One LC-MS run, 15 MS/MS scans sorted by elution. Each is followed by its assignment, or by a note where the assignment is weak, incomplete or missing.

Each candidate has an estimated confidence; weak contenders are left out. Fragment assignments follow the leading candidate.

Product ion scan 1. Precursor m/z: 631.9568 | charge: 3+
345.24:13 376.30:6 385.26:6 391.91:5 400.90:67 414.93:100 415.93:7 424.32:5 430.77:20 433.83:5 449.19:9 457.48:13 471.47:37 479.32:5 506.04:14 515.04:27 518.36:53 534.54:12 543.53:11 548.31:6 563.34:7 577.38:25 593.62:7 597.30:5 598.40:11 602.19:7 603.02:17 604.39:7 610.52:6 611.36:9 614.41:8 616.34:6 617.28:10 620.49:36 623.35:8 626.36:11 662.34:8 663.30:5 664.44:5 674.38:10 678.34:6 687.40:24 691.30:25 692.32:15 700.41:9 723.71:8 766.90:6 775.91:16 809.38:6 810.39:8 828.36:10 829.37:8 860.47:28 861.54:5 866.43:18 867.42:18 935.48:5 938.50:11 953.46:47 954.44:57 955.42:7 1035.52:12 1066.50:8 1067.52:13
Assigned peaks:
* 449.19 = y3
* 662.34 = y5
* 809.38 = y6
* 866.43 = y7
* 433.83 = y7 2+
* 953.46 = y8
* 1066.50 = y9
* 345.24 = b1
* 691.30 = b4
* 828.36 = b5
* 414.93 = b5 2+
* 471.47 = b6 2+
* 515.04 = b7 2+
* 543.53 = b8 2+
* 617.28 = b9 2+
* 723.71 = b11 2+
* 860.47 = b13 2+
* 935.48 = y8-H2O
* 810.39 = b5-H2O
* 1067.52 = b8-H2O
* 626.36 = parent-H2O 3+
Leading candidate: [+229.1629]-N[+0.9840]AC[+57.0215]DHLSGFNVC[+57.0215]NR
Confidence: 98%
Theoretical neutral mass: 1892.8461 Da
Precursor mass error: +1.3 ppm
Backbone bonds with an ion: 9 of 13

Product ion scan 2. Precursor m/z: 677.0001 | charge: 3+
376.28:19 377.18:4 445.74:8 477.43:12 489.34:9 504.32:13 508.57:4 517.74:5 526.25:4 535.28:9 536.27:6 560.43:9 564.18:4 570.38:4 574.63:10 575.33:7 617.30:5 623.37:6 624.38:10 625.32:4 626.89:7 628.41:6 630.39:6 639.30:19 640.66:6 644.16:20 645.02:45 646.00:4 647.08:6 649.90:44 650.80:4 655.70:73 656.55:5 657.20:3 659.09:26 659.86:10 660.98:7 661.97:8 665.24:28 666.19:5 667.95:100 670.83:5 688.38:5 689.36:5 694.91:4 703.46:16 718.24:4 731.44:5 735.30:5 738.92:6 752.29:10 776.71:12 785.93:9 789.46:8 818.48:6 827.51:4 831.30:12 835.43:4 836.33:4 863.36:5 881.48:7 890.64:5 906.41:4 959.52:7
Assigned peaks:
* 376.28 = y1
* 477.43 = y2
* 624.38 = y3
* 752.29 = y4
* 881.48 = y5
* 570.38 = y8 2+
* 535.28 = b3
* 574.63 = b8 2+
* 639.30 = b9 2+
* 703.46 = b10 2+
* 776.71 = b11 2+
* 489.34 = b6 2+ or y6-H2O 2+
* 377.18 = y1 isotope
* 625.32 = y3 isotope
Leading candidate: [+229.1629]-GTFHW[+31.9898]SGNEQM[+15.9949]TK[+229.1629]
Confidence: 85%
Theoretical neutral mass: 2027.9777 Da
Precursor mass error: +0.4 ppm
Backbone bonds with an ion: 7 of 12

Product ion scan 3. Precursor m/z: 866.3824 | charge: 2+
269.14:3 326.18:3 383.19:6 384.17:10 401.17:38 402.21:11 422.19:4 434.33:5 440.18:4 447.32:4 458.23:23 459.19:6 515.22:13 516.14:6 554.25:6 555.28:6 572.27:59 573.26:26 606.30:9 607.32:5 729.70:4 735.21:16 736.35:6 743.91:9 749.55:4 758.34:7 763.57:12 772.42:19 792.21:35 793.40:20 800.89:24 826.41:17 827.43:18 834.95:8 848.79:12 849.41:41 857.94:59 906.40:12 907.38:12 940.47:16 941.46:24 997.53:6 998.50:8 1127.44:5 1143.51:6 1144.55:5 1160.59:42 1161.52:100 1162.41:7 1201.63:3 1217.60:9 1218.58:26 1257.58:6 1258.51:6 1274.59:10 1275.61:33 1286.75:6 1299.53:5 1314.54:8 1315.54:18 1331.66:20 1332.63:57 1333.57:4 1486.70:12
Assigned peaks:
* 401.17 = y5
* 458.23 = y6
* 515.22 = y7
* 572.27 = y8
* 735.21 = y9
* 792.21 = y10
* 906.40 = y11
* 434.33 = b2
* 606.30 = b4
* 826.41 = b6
* 940.47 = b7
* 997.53 = b8
* 1160.59 = b9
* 1217.60 = b10
* 1274.59 = b11
* 1331.66 = b12
* 383.19 = y5-H2O
* 384.17 = y5-NH3
* 440.18 = y6-H2O
* 554.25 = y8-H2O
* 1143.51 = b9-NH3
* 1257.58 = b11-NH3
* 1314.54 = b12-NH3
* 402.21 = y5 isotope
* 459.19 = y6 isotope
* 516.14 = y7 isotope
* 573.26 = y8 isotope
* 607.32 = b4 isotope
* 736.35 = y9 isotope
* 793.40 = y10 isotope
* 1144.55 = b9-NH3 isotope
Leading candidate: [+229.1629]-GFGDGYNGYGGGPGGGN
Confidence: 99%
Theoretical neutral mass: 1730.7488 Da
Precursor mass error: +0.9 ppm
Backbone bonds with an ion: 9 of 16

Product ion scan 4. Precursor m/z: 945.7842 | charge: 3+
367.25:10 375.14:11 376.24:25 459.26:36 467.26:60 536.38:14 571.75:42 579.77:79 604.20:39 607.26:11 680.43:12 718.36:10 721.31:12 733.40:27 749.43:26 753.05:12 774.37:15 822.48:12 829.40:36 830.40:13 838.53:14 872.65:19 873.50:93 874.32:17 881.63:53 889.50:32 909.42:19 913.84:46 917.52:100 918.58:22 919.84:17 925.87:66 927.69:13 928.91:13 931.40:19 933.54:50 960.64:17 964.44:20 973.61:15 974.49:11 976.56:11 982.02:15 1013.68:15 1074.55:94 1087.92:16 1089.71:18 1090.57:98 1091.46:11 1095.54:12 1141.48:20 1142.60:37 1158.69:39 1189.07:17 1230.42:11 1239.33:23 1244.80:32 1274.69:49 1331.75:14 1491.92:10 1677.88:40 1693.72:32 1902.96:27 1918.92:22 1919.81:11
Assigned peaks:
* 376.24 = y1
* 749.43 = y4
* 375.14 = y4 2+
* 933.54 = y6
* 467.26 = y6 2+
* 1158.69 = y8
* 579.77 = y8 2+
* 881.63 = y14 2+
* 982.02 = y16 2+
* 1189.07 = y20 2+
* 459.26 = b2
* 774.37 = b5
* 873.50 = b6
* 960.64 = b7
* 1074.55 = b8
* 1677.88 = b14
* 1902.96 = b16
* 1230.42 = b21 2+
* 872.65 = y14-H2O 2+
* 874.32 = b6 isotope
Leading candidate: [+229.1629]-TQPSMVSNPGSC[+57.0215]SDPQPSPEM[+15.9949]K[+229.1629]
Confidence: 75%
Competing matches: [+229.1629]-TQPSM[+15.9949]VSNPGSC[+57.0215]SDPQPSPEMK[+229.1629], probability 10%
The doubt is over which residue is modified.

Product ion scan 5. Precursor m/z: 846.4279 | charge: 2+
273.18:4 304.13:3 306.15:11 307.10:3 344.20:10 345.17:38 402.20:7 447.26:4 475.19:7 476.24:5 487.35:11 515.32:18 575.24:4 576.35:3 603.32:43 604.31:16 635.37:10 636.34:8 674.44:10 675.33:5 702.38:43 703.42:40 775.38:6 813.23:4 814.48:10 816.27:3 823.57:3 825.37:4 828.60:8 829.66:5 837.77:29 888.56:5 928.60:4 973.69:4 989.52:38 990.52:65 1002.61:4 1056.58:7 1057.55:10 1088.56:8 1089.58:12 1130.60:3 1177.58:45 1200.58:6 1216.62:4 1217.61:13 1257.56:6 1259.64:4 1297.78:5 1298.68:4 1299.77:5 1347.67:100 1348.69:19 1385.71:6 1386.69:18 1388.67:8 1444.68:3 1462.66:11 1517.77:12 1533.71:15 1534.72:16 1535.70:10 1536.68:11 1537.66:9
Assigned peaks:
* 306.15 = y2
* 635.37 = y5
* 990.52 = y8
* 1089.58 = y9
* 1217.61 = y10
* 1348.69 = y11
* 344.20 = b1
* 475.19 = b2
* 603.32 = b3
* 702.38 = b4
* 928.60 = b6
* 1057.55 = b7
* 1257.56 = b9
* 1386.69 = b10
* 1517.77 = b11
* 1200.58 = y10-NH3
* 575.24 = a3
* 674.44 = a4
* 837.77 = parent-H2O 2+
* 604.31 = b3 isotope
Leading candidate: [+229.1629]-NMQVPQ[+0.9840]ESLEMR
Confidence: 80%

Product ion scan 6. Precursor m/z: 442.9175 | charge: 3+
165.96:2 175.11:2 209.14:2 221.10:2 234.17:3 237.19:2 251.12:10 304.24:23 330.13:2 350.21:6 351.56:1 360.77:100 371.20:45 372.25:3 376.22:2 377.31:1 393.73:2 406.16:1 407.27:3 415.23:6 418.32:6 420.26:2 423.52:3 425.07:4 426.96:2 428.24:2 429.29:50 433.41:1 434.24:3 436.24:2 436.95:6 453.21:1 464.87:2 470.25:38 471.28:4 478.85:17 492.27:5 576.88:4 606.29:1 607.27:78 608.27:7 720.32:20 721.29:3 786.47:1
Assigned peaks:
* 371.20 = y3
* 470.25 = y4
* 304.24 = y5 2+
* 418.32 = y7 2+
* 492.27 = b2
* 429.29 = b5 2+
* 478.85 = b6 2+
* 576.88 = b8 2+
* 420.26 = b5-H2O 2+
* 360.77 = b4 2+ or y6 2+
* 607.27 = y5 or b3
* 720.32 = b4 or y6
* 436.95 = parent-H2O 3+
* 372.25 = y3 isotope
* 471.28 = y4 isotope
Leading candidate: [+229.1629]-FN[+0.9840]DIHVPVR
Confidence: 95%
Theoretical neutral mass: 1325.7295 Da
Precursor mass error: +0.9 ppm
Backbone bonds with an ion: 5 of 8

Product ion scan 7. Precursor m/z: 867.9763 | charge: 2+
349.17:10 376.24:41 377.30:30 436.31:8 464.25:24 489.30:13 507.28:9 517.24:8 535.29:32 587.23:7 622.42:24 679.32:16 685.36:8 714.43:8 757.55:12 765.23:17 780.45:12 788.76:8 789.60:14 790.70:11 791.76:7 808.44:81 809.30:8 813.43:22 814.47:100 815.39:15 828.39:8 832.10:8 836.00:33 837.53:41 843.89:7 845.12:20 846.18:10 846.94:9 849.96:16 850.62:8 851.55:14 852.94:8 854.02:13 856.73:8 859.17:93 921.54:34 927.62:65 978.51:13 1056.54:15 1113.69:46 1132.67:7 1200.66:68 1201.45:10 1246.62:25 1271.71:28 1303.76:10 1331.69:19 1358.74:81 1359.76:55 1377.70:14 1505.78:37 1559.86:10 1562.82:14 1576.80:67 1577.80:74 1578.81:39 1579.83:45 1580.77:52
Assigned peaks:
* 376.24 = y1
* 489.30 = y2
* 757.55 = y5
* 814.47 = y6
* 927.62 = y7
* 1056.54 = y8
* 1113.69 = y9
* 1200.66 = y10
* 1271.71 = y11
* 1358.74 = y12
* 464.25 = b2
* 535.29 = b3
* 622.42 = b4
* 679.32 = b5
* 808.44 = b6
* 921.54 = b7
* 978.51 = b8
* 1132.67 = b10
* 1246.62 = b11
* 517.24 = b3-H2O
* 349.17 = a1
* 436.31 = a2
* 507.28 = a3
* 780.45 = a6
* 1331.69 = a12
* 859.17 = parent-H2O 2+
* 809.30 = b6 isotope
* 815.39 = y6 isotope
Leading candidate: [+229.1629]-FSASGELGN[-17.0265]GNIK[+229.1629]
Confidence: 50%
Competing matches: [+229.1629]-FSASGELGNGN[-17.0265]IK[+229.1629], probability 25%
The doubt is over which residue is modified.

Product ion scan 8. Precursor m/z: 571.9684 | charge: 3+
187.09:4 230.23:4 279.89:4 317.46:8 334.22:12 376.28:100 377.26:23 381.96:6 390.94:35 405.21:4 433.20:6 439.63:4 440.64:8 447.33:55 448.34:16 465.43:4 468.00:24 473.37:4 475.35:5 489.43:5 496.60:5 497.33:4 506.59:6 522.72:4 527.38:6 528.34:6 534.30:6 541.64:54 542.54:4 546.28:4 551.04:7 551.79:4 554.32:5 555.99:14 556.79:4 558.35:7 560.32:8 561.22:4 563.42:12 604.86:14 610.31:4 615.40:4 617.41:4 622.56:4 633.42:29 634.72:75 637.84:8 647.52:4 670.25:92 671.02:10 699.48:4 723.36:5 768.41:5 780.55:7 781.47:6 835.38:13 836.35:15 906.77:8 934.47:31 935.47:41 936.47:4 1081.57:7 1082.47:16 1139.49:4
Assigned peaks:
* 376.28 = y1
* 447.33 = y2
* 633.42 = y4
* 780.55 = y5
* 390.94 = y5 2+
* 440.64 = y6 2+
* 835.38 = b8
* 934.47 = b9
* 468.00 = b9 2+
* 1081.57 = b10
* 541.64 = b10 2+
* 634.72 = b12 2+
* 670.25 = b13 2+
* 558.35 = y3-H2O
* 615.40 = y4-H2O
* 377.26 = y1 isotope
* 448.34 = y2 isotope
Leading candidate: SPASDTYIVFGEAK[+229.1629]
Confidence: 85%
Theoretical neutral mass: 1712.8824 Da
Precursor mass error: +0.6 ppm
Backbone bonds with an ion: 5 of 13

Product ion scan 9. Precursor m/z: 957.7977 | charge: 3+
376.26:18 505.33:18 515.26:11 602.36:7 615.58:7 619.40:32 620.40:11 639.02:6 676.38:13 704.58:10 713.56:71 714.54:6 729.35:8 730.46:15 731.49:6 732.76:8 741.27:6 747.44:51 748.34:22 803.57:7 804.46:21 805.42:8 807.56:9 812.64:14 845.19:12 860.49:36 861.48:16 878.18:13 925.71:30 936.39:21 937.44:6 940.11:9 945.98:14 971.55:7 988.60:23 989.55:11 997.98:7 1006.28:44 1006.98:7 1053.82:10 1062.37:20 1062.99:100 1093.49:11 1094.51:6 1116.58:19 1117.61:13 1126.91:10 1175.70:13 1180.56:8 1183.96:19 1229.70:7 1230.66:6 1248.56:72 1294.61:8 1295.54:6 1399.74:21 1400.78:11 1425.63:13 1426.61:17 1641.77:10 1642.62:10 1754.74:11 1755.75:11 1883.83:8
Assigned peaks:
* 376.26 = y1
* 505.33 = y2
* 619.40 = y3
* 747.44 = y4
* 860.49 = y5
* 988.60 = y6
* 1116.58 = y7
* 1229.70 = y8
* 615.58 = y8 2+
* 676.38 = b4
* 804.46 = b5
* 1093.49 = b7
* 1180.56 = b8
* 1426.61 = b10
* 713.56 = b10 2+
* 1883.83 = b14
* 1006.28 = b15 2+
* 1062.99 = b16 2+
* 1126.91 = b17 2+
* 1183.96 = b18 2+
* 1248.56 = b19 2+
* 602.36 = y3-NH3
* 729.35 = y4-H2O
* 730.46 = y4-NH3
* 971.55 = y6-NH3
* 620.40 = y3 isotope
* 731.49 = y4-NH3 isotope
* 748.34 = y4 isotope
* 805.42 = b5 isotope
* 861.48 = y5 isotope
* 989.55 = y6 isotope
* 1094.51 = b7 isotope
* 1117.61 = y7 isotope
* 1230.66 = y8 isotope
Leading candidate: [+229.1629]-DM[+15.9949]LAQC[+57.0215]ESN[+0.9840]MSELQQLQNEK[+229.1629]
Confidence: 60%
Competing matches: [+229.1629]-DM[+15.9949]LAQC[+57.0215]ESNMSELQQLQNEK[+229.1629] at M+1, probability 15%; [+229.1629]-DM[+15.9949]LAQC[+57.0215]ESNMSELQ[+0.9840]QLQNEK[+229.1629], probability 10%
The extra dalton could be deamidation or an isotope peak.

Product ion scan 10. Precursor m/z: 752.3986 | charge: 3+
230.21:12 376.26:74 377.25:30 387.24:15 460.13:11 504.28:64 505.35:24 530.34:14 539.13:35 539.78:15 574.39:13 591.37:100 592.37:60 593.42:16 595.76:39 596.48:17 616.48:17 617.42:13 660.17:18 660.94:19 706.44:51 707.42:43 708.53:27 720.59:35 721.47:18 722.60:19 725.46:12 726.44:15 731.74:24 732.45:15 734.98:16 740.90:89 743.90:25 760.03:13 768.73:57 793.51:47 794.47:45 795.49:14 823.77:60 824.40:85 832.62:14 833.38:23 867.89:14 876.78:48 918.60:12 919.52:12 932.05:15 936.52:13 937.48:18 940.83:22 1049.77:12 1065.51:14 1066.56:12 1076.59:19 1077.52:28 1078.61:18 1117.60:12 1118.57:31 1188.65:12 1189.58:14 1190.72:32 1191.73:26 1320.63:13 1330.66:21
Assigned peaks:
* 376.26 = y1
* 504.28 = y2
* 591.37 = y3
* 720.59 = y4
* 936.52 = y6
* 1065.51 = y7
* 731.74 = y11 2+
* 706.44 = b4
* 793.51 = b5
* 1076.59 = b8
* 539.13 = b8 2+
* 1189.58 = b9
* 595.76 = b9 2+
* 660.17 = b10 2+
* 832.62 = b13 2+
* 574.39 = y3-NH3
* 616.48 = y9-H2O 2+
* 505.35 = y2 isotope
* 721.47 = y4 isotope
* 1066.56 = y7 isotope
Leading candidate: [+229.1629]-VTYLSPDAIEDTESQK[+229.1629] at M+1
Confidence: 85%
Competing matches: [+229.1629]-VTYLSPDAIEDTESQ[+0.9840]K[+229.1629], probability 10%
The extra dalton could be deamidation or an isotope peak.
Theoretical neutral mass: 2253.1782 Da
Backbone bonds with an ion: 9 of 15

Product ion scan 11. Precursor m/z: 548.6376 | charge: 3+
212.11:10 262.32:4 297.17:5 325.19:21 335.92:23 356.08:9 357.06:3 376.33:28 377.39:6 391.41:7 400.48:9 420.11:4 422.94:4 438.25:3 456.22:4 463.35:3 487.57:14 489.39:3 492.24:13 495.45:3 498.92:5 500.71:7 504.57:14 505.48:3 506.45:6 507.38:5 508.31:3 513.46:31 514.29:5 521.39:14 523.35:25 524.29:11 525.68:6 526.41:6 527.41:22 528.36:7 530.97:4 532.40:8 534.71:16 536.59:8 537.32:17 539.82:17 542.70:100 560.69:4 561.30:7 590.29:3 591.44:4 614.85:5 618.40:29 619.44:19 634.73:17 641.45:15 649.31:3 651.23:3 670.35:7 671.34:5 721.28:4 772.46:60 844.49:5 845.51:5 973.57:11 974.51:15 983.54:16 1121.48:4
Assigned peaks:
* 376.33 = y1
* 523.35 = y2
* 262.32 = y2 2+
* 670.35 = y3
* 335.92 = y3 2+
* 400.48 = y4 2+
* 513.46 = y6 2+
* 618.40 = b3
* 844.49 = b5
* 422.94 = b5 2+
* 973.57 = b6
* 487.57 = b6 2+
* 542.70 = parent-H2O 3+
* 377.39 = y1 isotope
* 524.29 = y2 isotope
Leading candidate: [+229.1629]-QFLPEEFM[+15.9949]K[+229.1629] at M+1
Confidence: 95%
Theoretical neutral mass: 1641.8842 Da
Backbone bonds with an ion: 5 of 8

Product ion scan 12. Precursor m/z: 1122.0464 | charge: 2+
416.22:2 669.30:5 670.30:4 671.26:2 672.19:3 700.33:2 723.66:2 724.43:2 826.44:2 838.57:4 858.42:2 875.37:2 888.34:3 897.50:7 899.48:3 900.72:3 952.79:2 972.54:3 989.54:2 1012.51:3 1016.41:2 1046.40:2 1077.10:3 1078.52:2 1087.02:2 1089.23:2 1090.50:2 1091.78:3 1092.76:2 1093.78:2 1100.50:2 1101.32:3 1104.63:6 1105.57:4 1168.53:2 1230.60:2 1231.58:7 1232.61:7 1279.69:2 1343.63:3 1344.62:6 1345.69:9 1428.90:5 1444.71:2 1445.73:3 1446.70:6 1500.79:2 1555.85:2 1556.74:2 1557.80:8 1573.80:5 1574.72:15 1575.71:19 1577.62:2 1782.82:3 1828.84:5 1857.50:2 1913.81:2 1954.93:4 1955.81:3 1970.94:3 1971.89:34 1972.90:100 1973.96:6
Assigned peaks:
* 669.30 = y6
* 899.48 = y8
* 1012.51 = y9
* 826.44 = b5
* 989.54 = b6
* 1230.60 = b8
* 1343.63 = b9
* 1444.71 = b10
* 1573.80 = b11
* 1970.94 = b15
* 1100.50 = b7-NH3
* 1555.85 = b11-H2O
Leading candidate: [+229.1629]-TMGFC[+57.0215]YQILTEPNADPR at M+1
Confidence: 65%
Competing matches: [+229.1629]-TMGFC[+57.0215]YQ[+0.9840]ILTEPNADPR, probability 25%
The extra dalton could be deamidation or an isotope peak.

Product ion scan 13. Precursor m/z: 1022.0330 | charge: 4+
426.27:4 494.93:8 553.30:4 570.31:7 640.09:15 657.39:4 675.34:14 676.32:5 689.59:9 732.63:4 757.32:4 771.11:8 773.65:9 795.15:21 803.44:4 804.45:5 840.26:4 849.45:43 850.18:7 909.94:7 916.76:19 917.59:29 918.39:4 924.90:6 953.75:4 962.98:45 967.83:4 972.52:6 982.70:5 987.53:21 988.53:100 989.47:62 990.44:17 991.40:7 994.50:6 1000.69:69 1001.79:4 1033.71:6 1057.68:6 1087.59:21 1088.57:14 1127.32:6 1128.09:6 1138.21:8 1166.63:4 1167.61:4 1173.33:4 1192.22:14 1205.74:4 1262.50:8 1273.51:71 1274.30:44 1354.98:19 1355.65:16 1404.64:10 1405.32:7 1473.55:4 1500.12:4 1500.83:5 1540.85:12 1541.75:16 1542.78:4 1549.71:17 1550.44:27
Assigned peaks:
* 570.31 = y6
* 804.45 = y8
* 988.53 = y10
* 1087.59 = y11
* 1540.85 = y15
* 771.11 = y15 2+
* 1127.32 = y21 2+
* 1354.98 = y25 2+
* 1404.64 = y26 2+
* 675.34 = b4
* 803.44 = b6
* 987.53 = b8
* 640.09 = b11 2+
* 689.59 = b12 2+
* 795.15 = b21 3+
* 1273.51 = b22 2+
* 849.45 = b22 3+
* 962.98 = b25 3+
* 1000.69 = b26 3+
* 553.30 = y6-NH3
* 773.65 = b14-H2O 2+
* 1549.71 = y29 2+ or b27 2+
* 676.32 = b4 isotope
* 989.47 = y10 isotope
* 1088.57 = y11 isotope
Leading candidate: [+229.1629]-DSQN[+0.9840]GAIAPGHVSVIRPPQNLYPENIVPSFSPGPSGR
Confidence: 90%
Theoretical neutral mass: 4084.0969 Da
Precursor mass error: +1.5 ppm
Backbone bonds with an ion: 13 of 36

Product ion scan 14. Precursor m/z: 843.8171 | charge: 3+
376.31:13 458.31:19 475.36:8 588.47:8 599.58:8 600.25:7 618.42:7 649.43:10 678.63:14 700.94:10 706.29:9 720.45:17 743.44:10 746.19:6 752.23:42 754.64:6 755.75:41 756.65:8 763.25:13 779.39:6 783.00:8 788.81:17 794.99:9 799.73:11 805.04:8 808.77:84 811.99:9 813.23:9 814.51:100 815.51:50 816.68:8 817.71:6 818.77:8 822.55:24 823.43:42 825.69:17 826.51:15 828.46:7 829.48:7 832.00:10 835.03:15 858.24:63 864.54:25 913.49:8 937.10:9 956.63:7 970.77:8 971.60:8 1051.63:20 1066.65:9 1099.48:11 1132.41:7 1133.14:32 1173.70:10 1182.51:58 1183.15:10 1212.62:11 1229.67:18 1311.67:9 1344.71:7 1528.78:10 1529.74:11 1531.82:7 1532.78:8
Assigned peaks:
* 376.31 = y1
* 618.42 = y3
* 814.51 = y5
* 913.49 = y6
* 1173.70 = y8
* 678.63 = b10 2+
* 808.77 = b12 2+
* 858.24 = b13 2+
* 600.25 = y3-H2O
* 752.23 = y11 2+ or b11 2+
* 815.51 = y5 isotope
Leading candidate: [+229.1629]-IHFGQITSNQM[+15.9949]LVPVIEK[+229.1629] at M+1
Confidence: 60%

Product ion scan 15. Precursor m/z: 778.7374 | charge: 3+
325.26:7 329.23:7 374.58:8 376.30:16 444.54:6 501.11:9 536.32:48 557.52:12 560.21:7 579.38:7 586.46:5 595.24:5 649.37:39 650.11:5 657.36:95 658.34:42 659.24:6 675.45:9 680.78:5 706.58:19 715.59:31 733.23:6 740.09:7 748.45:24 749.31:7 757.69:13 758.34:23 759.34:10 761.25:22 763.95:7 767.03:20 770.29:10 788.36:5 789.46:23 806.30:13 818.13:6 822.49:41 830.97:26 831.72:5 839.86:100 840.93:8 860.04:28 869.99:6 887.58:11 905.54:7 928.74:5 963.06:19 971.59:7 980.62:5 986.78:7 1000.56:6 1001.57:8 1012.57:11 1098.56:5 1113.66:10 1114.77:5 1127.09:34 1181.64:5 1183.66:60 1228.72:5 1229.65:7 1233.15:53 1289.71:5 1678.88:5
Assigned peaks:
* 560.21 = y4
* 657.36 = y5
* 758.34 = y6
* 905.54 = y7
* 831.72 = y14 2+
* 329.23 = b1
* 586.46 = b4
* 788.36 = b6
* 887.58 = b7
* 1000.56 = b8
* 501.11 = b8 2+
* 1113.66 = b9
* 557.52 = b9 2+
* 1228.72 = b10
* 715.59 = b12 2+
* 839.86 = b14 2+
* 822.49 = y14-H2O 2+
* 770.29 = b6-H2O
* 706.58 = b12-H2O 2+
* 658.34 = y5 isotope
* 759.34 = y6 isotope
* 1114.77 = b9 isotope
Leading candidate: [+229.1629]-VASVSDVLLDNSFTPPC[+57.0215]QR
Confidence: 99%
Theoretical neutral mass: 2333.1888 Da
Precursor mass error: +0.7 ppm
Backbone bonds with an ion: 12 of 18

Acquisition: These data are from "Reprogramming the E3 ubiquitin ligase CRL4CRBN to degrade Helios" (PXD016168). Biological source: Homo sapiens. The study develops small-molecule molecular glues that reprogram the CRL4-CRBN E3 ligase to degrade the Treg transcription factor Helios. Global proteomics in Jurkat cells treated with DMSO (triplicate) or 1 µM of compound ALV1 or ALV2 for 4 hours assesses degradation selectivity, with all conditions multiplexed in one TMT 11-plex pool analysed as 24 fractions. Sample conditions: run type: fraction series; strain: Jurkat; material: cells; health: T-cell acute lymphoblastic leukemia cell line; time: 4 hours; tmt channels: vehicle (DMSO) x3, ALV1 1 µM, ALV2 1 µM; fraction: 7. The protein sample was treated with trypsin for digestion. Measured on Orbitrap Fusion Lumos (CID). Fragment masses are of low resolution, good to about 0.5 m/z.